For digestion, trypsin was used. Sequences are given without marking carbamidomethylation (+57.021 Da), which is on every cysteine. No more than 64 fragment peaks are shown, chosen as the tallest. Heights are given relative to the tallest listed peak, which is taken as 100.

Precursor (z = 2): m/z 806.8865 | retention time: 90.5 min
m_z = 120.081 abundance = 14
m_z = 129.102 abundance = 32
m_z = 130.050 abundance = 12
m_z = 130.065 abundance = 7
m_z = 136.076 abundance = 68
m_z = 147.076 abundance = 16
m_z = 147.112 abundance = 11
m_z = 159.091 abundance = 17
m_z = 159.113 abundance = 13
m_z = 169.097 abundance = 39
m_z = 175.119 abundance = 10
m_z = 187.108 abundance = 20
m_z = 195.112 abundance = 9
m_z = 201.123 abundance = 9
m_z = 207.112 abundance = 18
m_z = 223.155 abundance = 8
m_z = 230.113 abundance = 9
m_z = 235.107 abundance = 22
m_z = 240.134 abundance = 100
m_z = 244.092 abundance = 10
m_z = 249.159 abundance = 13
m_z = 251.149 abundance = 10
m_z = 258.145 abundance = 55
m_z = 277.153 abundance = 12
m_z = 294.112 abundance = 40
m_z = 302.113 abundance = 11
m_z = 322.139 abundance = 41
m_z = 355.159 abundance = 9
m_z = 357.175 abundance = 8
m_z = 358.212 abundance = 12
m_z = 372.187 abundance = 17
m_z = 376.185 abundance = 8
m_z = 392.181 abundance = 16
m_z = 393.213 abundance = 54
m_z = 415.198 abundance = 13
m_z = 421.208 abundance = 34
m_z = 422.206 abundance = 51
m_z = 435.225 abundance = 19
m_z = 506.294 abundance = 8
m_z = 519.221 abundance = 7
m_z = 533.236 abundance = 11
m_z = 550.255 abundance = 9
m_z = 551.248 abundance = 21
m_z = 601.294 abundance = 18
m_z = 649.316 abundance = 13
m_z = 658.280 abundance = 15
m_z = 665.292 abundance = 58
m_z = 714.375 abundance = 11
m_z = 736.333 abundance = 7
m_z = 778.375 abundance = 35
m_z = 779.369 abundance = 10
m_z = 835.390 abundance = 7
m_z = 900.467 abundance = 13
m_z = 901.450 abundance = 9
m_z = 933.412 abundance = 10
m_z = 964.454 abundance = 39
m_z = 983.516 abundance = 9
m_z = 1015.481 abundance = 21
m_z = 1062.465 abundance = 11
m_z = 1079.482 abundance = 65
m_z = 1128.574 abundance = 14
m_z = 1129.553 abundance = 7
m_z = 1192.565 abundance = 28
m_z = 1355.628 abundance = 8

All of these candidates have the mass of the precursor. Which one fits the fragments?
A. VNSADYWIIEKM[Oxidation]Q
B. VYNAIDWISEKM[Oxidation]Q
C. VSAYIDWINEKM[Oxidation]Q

Choose C, VSAYIDWINEKM[Oxidation]Q. Matching the b and y ions to the spectrum gives 5 for A, 5 for B and 15 for C.

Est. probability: 0.99
Peak assignments:
- y1-NH3, 130.05
- Imm-Y, 136.08
- y1, 147.08
- Imm-W, 159.09
- a2, 159.11
- b2-H2O, 169.10
- b2, 187.11
- internal AY-CO, 207.11
- y2-CH4SO, 230.11
- internal AY, 235.11
- b3-H2O, 240.13
- internal NE, 244.09
- internal YI-CO, 249.16
- b3, 258.15
- internal YI, 277.15
- y2, 294.11
- internal DW, 302.11
- internal SAY, 322.14
- internal INE, 357.18
- internal NEK, 372.19
- internal YID, 392.18
- a4, 393.21
- internal IDW, 415.20
- b4, 421.21
- y3, 422.21
- internal SAYI, 435.23
- internal NEKM[Oxidation], 519.22
- y4-H2O, 533.24
- y4, 551.25
- y5-CH4SO, 601.29
- b6, 649.32
- y5, 665.29
- y6-CH4SO, 714.38
- y6, 778.38
- b7, 835.39
- y7, 964.45
- y8-CH4SO, 1015.48
- y8, 1079.48
- y9-CH4SO, 1128.57
- y9, 1192.57
- y10, 1355.63